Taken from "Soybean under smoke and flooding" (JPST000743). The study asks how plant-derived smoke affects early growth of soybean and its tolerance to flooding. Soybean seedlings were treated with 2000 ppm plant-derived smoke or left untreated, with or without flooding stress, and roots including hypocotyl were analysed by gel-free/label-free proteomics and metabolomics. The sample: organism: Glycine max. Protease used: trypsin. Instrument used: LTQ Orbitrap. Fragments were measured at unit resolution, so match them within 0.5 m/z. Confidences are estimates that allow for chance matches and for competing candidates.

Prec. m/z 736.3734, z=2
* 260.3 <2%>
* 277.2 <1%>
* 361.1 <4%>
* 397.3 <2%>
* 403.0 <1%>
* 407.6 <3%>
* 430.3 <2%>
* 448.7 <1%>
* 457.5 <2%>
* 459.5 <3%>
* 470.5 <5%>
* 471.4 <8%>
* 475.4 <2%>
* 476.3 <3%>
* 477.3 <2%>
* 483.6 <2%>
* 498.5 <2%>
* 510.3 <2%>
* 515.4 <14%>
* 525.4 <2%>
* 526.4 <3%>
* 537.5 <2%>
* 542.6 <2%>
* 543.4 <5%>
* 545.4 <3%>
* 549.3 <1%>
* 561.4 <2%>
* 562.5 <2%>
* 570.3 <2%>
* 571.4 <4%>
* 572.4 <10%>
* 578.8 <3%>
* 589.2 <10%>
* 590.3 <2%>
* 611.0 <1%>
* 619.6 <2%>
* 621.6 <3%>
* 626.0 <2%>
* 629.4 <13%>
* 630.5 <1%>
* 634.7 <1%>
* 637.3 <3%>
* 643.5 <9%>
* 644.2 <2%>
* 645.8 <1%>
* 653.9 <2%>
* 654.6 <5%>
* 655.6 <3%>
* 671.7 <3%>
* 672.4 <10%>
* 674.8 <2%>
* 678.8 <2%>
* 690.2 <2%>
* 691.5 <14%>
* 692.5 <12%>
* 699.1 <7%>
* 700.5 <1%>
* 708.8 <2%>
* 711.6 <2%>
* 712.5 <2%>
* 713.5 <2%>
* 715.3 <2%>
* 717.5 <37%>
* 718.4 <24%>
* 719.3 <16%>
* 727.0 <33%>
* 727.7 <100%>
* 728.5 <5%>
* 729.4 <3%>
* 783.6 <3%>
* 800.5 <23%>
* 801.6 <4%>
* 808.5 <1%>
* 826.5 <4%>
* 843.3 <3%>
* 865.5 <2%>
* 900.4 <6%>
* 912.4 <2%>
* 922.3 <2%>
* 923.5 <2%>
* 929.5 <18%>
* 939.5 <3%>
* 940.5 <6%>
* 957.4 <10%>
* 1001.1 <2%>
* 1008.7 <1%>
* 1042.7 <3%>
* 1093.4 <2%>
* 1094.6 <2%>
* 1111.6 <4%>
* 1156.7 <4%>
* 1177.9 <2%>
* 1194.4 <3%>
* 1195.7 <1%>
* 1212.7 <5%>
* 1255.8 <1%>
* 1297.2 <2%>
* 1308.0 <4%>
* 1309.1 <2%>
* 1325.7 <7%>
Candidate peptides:
1. SVENLEGNGGPGTIK - 99%
Modifications: none; Mass error: +0.6 ppm; Explained intensity: 48%; Backbone bonds with an ion: 12 of 14; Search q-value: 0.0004; Residues whose order the peaks leave open: S1-V2, P11-G12
Peak annotations:
361.1,y3
515.4,y5
525.4,b5-H2O
526.4,b5-NH3
543.4,b5
572.4,y6
578.8,y12++
629.4,y7
630.5,y7 isotope
643.5,y13++
672.4,b6
727.7,precursor-H2O++
729.4,b7
800.5,y9
801.6,y9 isotope
843.3,b8
900.4,b9
929.5,y10
939.5,b10-H2O
940.5,b10-NH3
957.4,b10
1042.7,y11
1094.6,b12-NH3
1111.6,b12
1156.7,y12
1212.7,b13
1325.7,b14